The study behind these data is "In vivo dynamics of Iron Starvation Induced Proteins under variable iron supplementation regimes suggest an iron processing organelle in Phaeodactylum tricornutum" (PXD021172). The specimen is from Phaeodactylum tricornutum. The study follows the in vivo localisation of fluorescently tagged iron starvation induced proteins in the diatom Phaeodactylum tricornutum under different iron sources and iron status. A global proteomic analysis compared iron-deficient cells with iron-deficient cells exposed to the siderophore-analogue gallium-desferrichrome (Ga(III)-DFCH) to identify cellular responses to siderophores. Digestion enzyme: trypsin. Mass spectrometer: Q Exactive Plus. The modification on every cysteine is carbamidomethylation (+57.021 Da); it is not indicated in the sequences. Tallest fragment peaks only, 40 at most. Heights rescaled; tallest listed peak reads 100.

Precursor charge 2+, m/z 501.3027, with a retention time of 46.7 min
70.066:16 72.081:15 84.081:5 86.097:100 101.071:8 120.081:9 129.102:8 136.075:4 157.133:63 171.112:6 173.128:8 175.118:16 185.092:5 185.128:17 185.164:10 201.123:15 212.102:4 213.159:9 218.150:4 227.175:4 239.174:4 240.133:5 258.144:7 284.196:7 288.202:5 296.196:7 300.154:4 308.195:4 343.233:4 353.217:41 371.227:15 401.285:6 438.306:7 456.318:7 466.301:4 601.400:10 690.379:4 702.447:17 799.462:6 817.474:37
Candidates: {"ALDTTVLLR": 0.99}
Mods: none
Chemical formula: C44H80N12O14
Error: -0.8 ppm
Matched intensity: 65%
Backbone bonds with an ion: 6 of 8
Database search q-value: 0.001
Protein: 50S ribosomal protein L19, chloroplastic (PTTT1_LOCUS4701, A0A8J9SNI4)
Position in protein: 35-43
Species: Phaeodactylum tricornutum
Measured neutral mass: 1000.591 Da
Residues whose order the peaks leave open: A1-L2, T5-V6
Peak annotations: 86.10 L/I immonium | 157.13 a2+ | 817.47 y7+ | 185.13 b2+ | 702.45 y6+ | 175.12 y1+ | 72.08 V immonium | 201.12 internal TV | 601.40 y5+ | 185.16 internal VL-CO | 213.16 internal VL | 173.13 internal TV-CO | 401.29 y3+ | 799.46 y7-H2O+ | 288.20 y2+ | 300.15 b3+ | 227.18 internal LL